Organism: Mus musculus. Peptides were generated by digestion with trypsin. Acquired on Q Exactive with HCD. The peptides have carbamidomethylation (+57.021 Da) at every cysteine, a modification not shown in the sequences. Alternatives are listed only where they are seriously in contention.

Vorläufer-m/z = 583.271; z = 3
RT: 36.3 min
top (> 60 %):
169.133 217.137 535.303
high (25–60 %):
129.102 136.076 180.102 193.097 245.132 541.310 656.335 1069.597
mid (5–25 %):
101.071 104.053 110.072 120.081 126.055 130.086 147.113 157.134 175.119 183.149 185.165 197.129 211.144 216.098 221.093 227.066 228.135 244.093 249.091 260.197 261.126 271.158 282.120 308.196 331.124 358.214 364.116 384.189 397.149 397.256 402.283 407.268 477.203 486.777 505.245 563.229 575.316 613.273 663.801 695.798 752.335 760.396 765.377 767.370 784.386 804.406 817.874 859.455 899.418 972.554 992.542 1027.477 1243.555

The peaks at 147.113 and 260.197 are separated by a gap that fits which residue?
The distance between the peaks is 113.084, which fits the residue mass of leucine or isoleucine (L/I), 113.084.

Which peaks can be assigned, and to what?
147.113 → y1 +K
260.197 → y2 +I
397.256 → y3 +H
541.310 → y5 +GS
271.158 → y5^2+
656.335 → y6 +D
784.386 → y7 +Q
899.418 → y8 +D
1027.477 → y9 +Q
1243.555 → y11 +TD
695.798 → y12^2+ +M[Oxidation]
752.335 → y13^2+ +I
245.132 → b2 +IM
358.214 → b3 +I
505.245 → b4 +M[Oxidation]
129.102 → y1-H2O
130.086 → y1-NH3
767.370 → y7-NH3
384.189 → y7-NH3^2+
613.273 → y11-H2O^2+
663.801 → y12-CH4SO^2+
217.137 → a2
282.120 → internal-GSH
364.116 → internal-M[Oxidation]TD
397.149 → internal-DGSH
477.203 → internal-IM[Oxidation]TD
101.071 → Q immonium
104.053 → M immonium
110.072 → H immonium

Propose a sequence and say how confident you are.
IMIM[Oxidation]TDQDQDGSHIK 99%

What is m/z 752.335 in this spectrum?
m/z 752.335 = y13^2+; the last 13 residues (IMTDQDQDGSHIK), charge 2+.

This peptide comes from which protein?
DNA topoisomerase 2-alpha (Top2a, Q01320), residues 535 to 549 (other genes whose proteins hold it: 1).

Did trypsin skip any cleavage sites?
Zero.

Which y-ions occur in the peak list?
y1, y2, y3, y5, y6, y7, y8, y9, y11, y12 and y13.